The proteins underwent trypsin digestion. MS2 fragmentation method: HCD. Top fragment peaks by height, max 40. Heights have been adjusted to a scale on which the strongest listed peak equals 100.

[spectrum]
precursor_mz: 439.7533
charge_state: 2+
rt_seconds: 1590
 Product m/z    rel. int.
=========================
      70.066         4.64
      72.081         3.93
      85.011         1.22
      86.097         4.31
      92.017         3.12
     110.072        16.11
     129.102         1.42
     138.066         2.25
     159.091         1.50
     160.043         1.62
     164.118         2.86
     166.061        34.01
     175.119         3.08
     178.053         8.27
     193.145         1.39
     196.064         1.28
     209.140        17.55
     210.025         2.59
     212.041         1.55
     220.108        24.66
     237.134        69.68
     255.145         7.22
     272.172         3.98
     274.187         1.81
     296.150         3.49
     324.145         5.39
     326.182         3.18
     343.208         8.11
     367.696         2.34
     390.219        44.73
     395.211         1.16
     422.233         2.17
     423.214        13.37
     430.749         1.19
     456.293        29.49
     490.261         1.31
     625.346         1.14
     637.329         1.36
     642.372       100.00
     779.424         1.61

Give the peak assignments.
y(1) at 175.119, y(2) at 272.172, y(3) at 343.208, y(4) at 456.293, y(5) at 642.372, y(6) at 779.424, y(6) 2+ at 390.219, b(2) at 237.134, b(3) at 423.214, y(2)-NH3 at 255.145, y(3)-NH3 at 326.182, y(5)-NH3 at 625.346, a(2) at 209.140, prec-H2O 2+ at 430.749, internal-HW-CO at 296.150, internal-HW at 324.145, immonium P at 70.066, immonium V at 72.081, immonium L/I at 86.097, immonium H at 110.072, immonium W at 159.091

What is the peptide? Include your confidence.
VHWIAPR
Estimated probability: 99%

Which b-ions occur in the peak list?
b2 and b3.

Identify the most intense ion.
At m/z 642.372: y(5), corresponding to the last 5 residues (WIAPR), charge 1+.